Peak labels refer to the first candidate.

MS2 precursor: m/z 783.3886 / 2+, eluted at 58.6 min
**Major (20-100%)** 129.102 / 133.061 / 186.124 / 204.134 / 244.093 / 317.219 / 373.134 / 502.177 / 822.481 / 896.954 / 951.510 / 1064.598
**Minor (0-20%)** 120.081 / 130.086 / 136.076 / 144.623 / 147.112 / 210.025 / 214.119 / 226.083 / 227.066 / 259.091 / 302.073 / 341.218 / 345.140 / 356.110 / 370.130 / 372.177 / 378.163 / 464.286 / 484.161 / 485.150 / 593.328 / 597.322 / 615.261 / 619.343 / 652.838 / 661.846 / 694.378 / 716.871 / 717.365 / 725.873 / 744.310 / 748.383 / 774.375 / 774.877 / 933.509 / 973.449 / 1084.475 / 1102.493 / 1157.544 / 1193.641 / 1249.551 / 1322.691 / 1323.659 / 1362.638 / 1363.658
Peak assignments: 147.112 is y1, 204.134 is y2, 317.219 is y3, 464.286 is y4, 593.328 is y5, 694.378 is y6, 822.481 is y7, 951.510 is y8, 1064.598 is y9, 1193.641 is y10, 597.322 is y10^2, 1322.691 is y11, 661.846 is y11^2, 725.873 is y12^2, 244.093 is b2, 373.134 is b3, 502.177 is b4, 615.261 is b5, 744.310 is b6, 973.449 is b8, 1102.493 is b9, 1249.551 is b10, 1362.638 is b11, 129.102 is y1-H2O, 130.086 is y1-NH3, 186.124 is y2-H2O, 933.509 is y8-H2O, 652.838 is y11-H2O^2, 716.871 is y12-H2O^2, 717.365 is y12-NH3^2, 226.083 is b2-H2O, 227.066 is b2-NH3, 356.110 is b3-NH3, 484.161 is b4-H2O, 485.150 is b4-NH3, 1084.475 is b9-H2O, 345.140 is a3, 774.375 is p-H2O^2, 774.877 is p-NH3^2, 259.091 is int EE, 372.177 is int EEL, 378.163 is int TEF, 120.081 is immonium F
Peptide candidates:
- DQEELEKTEFIGK (very high, 99%)
Mods: none; Molecular formula: C68H108N16O26; Bond coverage: 12 of 12; From protein: Nucleoid-associated protein BSQ49_02880 (BSQ49_02880, A0A3S6QRW0); Species: Liquorilactobacillus hordei; Observed mass: 1564.763 Da

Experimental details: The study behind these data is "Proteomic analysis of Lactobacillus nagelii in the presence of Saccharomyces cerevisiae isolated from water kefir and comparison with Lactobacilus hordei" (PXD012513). The sample: organism: Liquorilactobacillus hordei; strain: TMW 1.1822; material: whole culture cells; treatment: none (single culture); time: 10 hour; medium: water kefir medium. The protein sample was treated with trypsin for digestion. Recorded with HCD fragmentation (instrument: Q Exactive HF).